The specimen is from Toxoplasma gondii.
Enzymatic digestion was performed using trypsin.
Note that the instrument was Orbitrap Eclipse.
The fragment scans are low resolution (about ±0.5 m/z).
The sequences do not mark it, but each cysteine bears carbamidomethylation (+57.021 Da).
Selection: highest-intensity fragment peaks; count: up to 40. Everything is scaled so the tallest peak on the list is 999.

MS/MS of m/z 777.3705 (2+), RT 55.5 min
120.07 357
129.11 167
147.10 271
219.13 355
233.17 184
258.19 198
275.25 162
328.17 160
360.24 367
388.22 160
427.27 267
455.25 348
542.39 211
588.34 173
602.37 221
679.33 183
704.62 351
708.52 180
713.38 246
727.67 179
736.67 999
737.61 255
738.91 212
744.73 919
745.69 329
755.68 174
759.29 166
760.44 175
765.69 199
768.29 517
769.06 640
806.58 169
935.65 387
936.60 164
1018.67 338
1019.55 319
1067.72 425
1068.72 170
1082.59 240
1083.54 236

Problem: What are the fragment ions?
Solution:
  147.10 y1 +K
  275.25 y2 +Q
  388.22 y3 +L
  588.34 y5 +AE
  806.58 y7 +AM[+15.9949]
  935.65 y8 +E
  1082.59 y9 +M[+15.9949]
  713.38 y12^2+ +PFV
  129.11 y1-H2O
  258.19 y2-NH3
  455.25 b4-NH3
  602.37 b5-NH3
  768.29 precursor-H2O^2+
  120.07 imm(F)
  936.60 y8 13C

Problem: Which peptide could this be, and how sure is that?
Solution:
#1 QPFVM[+15.9949]EAM[+15.9949]AELQK (confident)

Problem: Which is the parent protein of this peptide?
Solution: Uncharacterized protein (TGME49_221295, S8F7W0), residues 29 to 41.